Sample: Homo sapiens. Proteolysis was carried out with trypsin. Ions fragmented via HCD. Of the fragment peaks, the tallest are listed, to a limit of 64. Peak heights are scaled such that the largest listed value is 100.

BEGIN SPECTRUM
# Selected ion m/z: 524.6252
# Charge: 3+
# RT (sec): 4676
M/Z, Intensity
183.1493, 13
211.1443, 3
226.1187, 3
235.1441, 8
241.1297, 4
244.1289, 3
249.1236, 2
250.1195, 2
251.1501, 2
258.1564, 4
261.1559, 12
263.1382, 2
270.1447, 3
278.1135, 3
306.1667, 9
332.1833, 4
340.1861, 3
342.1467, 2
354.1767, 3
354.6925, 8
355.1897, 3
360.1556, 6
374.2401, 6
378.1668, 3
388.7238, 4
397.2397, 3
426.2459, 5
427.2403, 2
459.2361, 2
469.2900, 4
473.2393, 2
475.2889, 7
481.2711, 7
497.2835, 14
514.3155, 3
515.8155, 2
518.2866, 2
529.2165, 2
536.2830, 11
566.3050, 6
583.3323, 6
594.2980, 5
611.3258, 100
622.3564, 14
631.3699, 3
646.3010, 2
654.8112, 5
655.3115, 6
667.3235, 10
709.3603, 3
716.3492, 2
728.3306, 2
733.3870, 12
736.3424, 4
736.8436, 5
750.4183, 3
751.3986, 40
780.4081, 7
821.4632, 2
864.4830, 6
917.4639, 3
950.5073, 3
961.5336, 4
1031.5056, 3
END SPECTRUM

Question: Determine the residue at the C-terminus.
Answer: K, lysine.

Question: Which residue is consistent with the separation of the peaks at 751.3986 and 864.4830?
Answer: Gap: 113.0844 | Match: leucine or isoleucine (L/I) | Residue mass: 113.0841

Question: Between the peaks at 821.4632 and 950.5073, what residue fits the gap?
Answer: The residue mass of glutamine (Q) with deamidation is 129.0426, which matches the gap of 129.0441.

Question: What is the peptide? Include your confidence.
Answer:
  TRPAANPIQ[Deamidated]FTLNK 99%

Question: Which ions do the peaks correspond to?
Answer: {"internal-PI-CO": 183.1493, "internal-PI": 211.1443, "b2-NH3+": 241.1297, "y2-NH3+": 244.1289, "internal-FT": 249.1236, "b2+": 258.1564, "y2+": 261.1559, "b6++": 306.1667, "internal-PIQ[Deamidated]": 340.1861, "internal-PAAN": 354.1767, "b7++": 354.6925, "internal-Q[Deamidated]FT-H2O": 360.1556, "y3+": 374.2401, "internal-Q[Deamidated]FT": 378.1668, "b4+": 426.2459, "a5+": 469.2900, "y4+": 475.2889, "y8++": 481.2711, "b5+": 497.2835, "a6+": 583.3323, "b6-NH3+": 594.2980, "b6+": 611.3258, "y5+": 622.3564, "y6-H2O+": 733.3870, "y6+": 751.3986, "b8+": 821.4632, "y7+": 864.4830, "b9+": 950.5073, "y8+": 961.5336}

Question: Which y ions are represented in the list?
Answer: y2, y3, y4, y5, y6, y7 and y8.

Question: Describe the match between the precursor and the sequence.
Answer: Error +4.5 ppm vs. calculated m/z 524.6229.

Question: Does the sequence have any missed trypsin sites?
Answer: Count: 0.

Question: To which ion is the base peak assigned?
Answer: The peak at m/z 611.3258 belongs to b6+, i.e. the first 6 residues (TRPAAN), charge 1+.